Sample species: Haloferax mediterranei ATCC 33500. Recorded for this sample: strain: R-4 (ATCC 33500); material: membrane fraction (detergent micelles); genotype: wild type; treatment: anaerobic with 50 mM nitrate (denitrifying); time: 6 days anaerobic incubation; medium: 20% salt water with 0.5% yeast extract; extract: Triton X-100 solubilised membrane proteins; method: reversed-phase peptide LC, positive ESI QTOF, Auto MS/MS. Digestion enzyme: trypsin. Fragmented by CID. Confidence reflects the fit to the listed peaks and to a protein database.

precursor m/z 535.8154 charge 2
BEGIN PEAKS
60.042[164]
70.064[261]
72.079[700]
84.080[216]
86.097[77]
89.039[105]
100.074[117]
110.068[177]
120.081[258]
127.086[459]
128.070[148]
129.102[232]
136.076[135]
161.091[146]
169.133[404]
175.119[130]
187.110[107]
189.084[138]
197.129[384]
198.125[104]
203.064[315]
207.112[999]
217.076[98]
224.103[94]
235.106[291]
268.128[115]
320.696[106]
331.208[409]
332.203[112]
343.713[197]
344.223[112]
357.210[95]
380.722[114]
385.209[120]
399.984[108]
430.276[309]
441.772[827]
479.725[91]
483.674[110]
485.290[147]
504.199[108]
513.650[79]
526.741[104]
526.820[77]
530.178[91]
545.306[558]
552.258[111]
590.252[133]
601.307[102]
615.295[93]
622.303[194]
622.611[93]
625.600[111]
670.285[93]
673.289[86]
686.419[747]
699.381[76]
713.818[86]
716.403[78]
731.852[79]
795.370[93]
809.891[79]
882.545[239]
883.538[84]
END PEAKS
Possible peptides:
  TSPVPVLTTR 0.90
Formula: C47H83N13O15
Calculated monoisotopic mass: 1069.6132 Da
Matched intensity: 30%
Backbone bonds with an ion: 4 of 9
Organism: Haloferax mediterranei
Fragment ions:
BEGIN PEAKS
60.042[164] ?
70.064[261] imm P
72.079[700] imm V
84.080[216] ?
86.097[77] imm L/I
89.039[105] ?
100.074[117] ?
110.068[177] ?
120.081[258] ?
127.086[459] ?
128.070[148] ?
129.102[232] ?
136.076[135] ?
161.091[146] a2
169.133[404] ?
175.119[130] y1
187.110[107] ?
189.084[138] b2
197.129[384] ?
198.125[104] ?
203.064[315] ?
207.112[999] ?
217.076[98] ?
224.103[94] ?
235.106[291] ?
268.128[115] b3-H2O
320.696[106] ?
331.208[409] ?
332.203[112] ?
343.713[197] y6^2
344.223[112] ?
357.210[95] ?
380.722[114] ?
385.209[120] b4
399.984[108] ?
430.276[309] ?
441.772[827] y8^2
479.725[91] ?
483.674[110] ?
485.290[147] y9^2
504.199[108] ?
513.650[79] ?
526.741[104] ?
526.820[77] ?
530.178[91] ?
545.306[558] ?
552.258[111] ?
590.252[133] ?
601.307[102] ?
615.295[93] ?
622.303[194] ?
622.611[93] ?
625.600[111] ?
670.285[93] ?
673.289[86] ?
686.419[747] y6
699.381[76] ?
713.818[86] ?
716.403[78] ?
731.852[79] ?
795.370[93] ?
809.891[79] ?
882.545[239] y8
883.538[84] ?
END PEAKS